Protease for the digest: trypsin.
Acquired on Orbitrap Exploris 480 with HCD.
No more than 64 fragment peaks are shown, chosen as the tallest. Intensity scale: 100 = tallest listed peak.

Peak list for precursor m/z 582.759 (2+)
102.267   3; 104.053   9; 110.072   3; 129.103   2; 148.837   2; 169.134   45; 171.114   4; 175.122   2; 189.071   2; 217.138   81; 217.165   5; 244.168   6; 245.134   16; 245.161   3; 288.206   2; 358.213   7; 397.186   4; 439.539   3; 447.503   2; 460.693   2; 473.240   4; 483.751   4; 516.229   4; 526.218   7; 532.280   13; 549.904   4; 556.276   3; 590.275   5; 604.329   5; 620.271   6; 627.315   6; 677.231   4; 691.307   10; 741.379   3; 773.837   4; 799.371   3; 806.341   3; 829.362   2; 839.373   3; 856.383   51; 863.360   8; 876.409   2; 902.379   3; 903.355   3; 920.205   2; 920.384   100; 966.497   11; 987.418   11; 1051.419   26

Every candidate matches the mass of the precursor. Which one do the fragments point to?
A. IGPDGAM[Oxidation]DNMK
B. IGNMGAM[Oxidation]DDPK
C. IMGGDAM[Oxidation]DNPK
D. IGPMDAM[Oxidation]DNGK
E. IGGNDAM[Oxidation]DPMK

Pick C, IMGGDAM[Oxidation]DNPK. Tally of matched b and y ions: 3 for A, 4 for B, 12 for C, 3 for D and 3 for E.

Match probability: 99%
Assignments:
m/z 920.384: y9
m/z 217.138: a2
m/z 856.383: y9-CH4SO
m/z 1051.419: y10
m/z 245.134: b2
m/z 691.307: y6
m/z 104.053: imm M
m/z 863.360: y8
m/z 526.218: y10++
m/z 358.213: y3
m/z 244.168: y2
m/z 627.315: y6-CH4SO
m/z 620.271: y5
m/z 473.240: y4
m/z 902.379: y9-H2O
m/z 903.355: y9-NH3
m/z 806.341: y7
m/z 556.276: y5-CH4SO
m/z 460.693: y9++
m/z 189.071: int MG
m/z 129.103: y1-H2O